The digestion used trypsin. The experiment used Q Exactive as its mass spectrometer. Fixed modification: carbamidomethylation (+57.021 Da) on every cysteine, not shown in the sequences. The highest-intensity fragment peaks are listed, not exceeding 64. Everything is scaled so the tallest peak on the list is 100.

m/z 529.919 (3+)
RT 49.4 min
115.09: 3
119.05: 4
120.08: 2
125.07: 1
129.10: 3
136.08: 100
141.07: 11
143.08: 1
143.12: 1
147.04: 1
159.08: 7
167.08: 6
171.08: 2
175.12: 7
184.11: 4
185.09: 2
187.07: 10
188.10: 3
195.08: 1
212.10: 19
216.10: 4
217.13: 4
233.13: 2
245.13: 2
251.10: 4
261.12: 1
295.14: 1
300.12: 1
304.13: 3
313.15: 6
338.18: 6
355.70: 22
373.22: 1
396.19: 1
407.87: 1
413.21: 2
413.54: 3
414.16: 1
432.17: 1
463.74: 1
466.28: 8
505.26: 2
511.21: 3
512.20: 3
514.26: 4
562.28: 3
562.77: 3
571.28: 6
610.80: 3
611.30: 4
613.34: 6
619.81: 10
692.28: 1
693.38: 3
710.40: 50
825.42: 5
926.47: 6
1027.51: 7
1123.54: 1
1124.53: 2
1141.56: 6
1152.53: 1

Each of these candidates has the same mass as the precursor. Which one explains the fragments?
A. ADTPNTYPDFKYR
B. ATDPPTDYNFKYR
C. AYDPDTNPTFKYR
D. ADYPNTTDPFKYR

D = ADYPNTTDPFKYR. Matches (b and y ions) = 7 for A, 4 for B, 7 for C and 16 for D.

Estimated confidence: high, 99%
Interpreted peaks: imm F = 120.08 | imm Y = 136.08 | a2+ = 159.08 | y1+ = 175.12 | int(PN-CO) = 184.11 | b2+ = 187.07 | int(NT-CO) = 188.10 | int(PN) = 212.10 | int(NT) = 216.10 | int(PF-CO) = 217.13 | int(YP-CO) = 233.13 | int(PF) = 245.13 | int(YP) = 261.12 | int(PNT-H2O) = 295.14 | int(PNT) = 313.15 | y2+ = 338.18 | y5++ = 355.70 | int(PFK) = 373.22 | y6++ = 413.21 | y10+++ = 413.54 | int(NTTD) = 432.17 | y7++ = 463.74 | y3+ = 466.28 | y8-H2O++ = 505.26 | y8++ = 514.26 | y9-H2O++ = 562.28 | y9-NH3++ = 562.77 | y9++ = 571.28 | y10-H2O++ = 610.80 | y10-NH3++ = 611.30 | y4+ = 613.34 | y10++ = 619.81 | y5-NH3+ = 693.38 | y5+ = 710.40 | y6+ = 825.42 | y7+ = 926.47 | y8+ = 1027.51 | y9-H2O+ = 1123.54 | y9-NH3+ = 1124.53 | y9+ = 1141.56